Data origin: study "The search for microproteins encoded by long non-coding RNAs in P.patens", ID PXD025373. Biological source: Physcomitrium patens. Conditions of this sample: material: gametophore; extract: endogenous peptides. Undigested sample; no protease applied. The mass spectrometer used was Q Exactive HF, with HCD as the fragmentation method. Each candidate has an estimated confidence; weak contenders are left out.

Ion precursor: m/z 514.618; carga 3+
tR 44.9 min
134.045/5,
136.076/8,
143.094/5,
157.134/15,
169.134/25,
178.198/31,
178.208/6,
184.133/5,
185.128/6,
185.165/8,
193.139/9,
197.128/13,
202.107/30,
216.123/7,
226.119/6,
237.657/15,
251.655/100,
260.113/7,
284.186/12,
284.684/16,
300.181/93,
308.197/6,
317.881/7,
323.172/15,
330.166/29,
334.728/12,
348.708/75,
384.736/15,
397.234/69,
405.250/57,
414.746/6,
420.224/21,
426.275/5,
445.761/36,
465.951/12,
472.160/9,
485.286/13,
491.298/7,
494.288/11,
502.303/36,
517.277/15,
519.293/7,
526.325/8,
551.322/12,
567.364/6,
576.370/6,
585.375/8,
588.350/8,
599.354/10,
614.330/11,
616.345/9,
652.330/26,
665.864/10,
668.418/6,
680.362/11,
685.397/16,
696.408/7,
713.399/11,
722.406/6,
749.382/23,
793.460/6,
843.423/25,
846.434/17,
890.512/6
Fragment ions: 134.045 = y1 +D, 330.166 = y3 +PV, 652.330 = y6 +PPQ, 749.382 = y7 +P, 846.434 = y8 +P, 308.197 = b3 +PPL, 405.250 = b4 +P, 502.303 = b5 +P, 599.354 = b6 +P, 696.408 = b7 +P, 793.460 = b8 +P, 890.512 = b9 +P, 323.172 = int. PPQ, 420.224 = int. PPPQ, 517.277 = int. PPPPQ, 519.293 = int. PPQPV, 614.330 = int. PPPPPQ, 616.345 = int. PPPQPV
Hits: {"PPLPPPPPPPPQPVD": 0.99}
PTMs: none | Explained intensity: 27% | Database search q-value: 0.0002 | Protein's organism: Physcomitrium patens | Stretches of unproven order: P1-L3, P10-Q12, P13-V14